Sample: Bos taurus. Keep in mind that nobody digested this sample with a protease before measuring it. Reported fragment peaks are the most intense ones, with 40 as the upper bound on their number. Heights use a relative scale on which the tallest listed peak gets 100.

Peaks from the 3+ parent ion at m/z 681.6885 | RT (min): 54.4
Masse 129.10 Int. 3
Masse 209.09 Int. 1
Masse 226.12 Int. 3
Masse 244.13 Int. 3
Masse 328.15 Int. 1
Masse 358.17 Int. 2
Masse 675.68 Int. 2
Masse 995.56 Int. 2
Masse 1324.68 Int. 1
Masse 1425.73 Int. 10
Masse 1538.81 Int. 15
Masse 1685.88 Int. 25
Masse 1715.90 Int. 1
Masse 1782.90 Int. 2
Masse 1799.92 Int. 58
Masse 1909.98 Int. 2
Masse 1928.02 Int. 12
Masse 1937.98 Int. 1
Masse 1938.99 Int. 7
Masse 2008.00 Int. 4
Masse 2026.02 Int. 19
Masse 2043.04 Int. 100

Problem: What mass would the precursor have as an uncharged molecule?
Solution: From (m/z − 1.00728) × 3 we get 2042.044 Da.

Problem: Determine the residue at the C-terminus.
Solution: Residue: aspartate (D).

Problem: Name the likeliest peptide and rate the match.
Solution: DKNFITAEELRRELPPD, 99%

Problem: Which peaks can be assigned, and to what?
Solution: 2043.04 (precursor) | 1799.92 (y15) | 1685.88 (y14) | 1538.81 (y13) | 1928.02 (y16) | 1425.73 (y12) | 226.12 (b2-H2O) | 244.13 (b2) | 675.68 (precursor-H2O^3+) | 1782.90 (y15-NH3) | 995.56 (y8) | 358.17 (b3) | 1324.68 (y11) | 328.15 (y3) | 1715.90 (b14)

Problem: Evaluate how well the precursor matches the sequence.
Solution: From the calculated m/z, 681.6884, an error of +0.2 ppm follows.

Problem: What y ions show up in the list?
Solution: y3, y8, y11, y12, y13, y14, y15 and y16.

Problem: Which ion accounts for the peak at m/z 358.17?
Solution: At m/z 358.17: b3, corresponding to the first 3 residues (DKN), charge 1+.

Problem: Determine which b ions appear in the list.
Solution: b2, b3 and b14.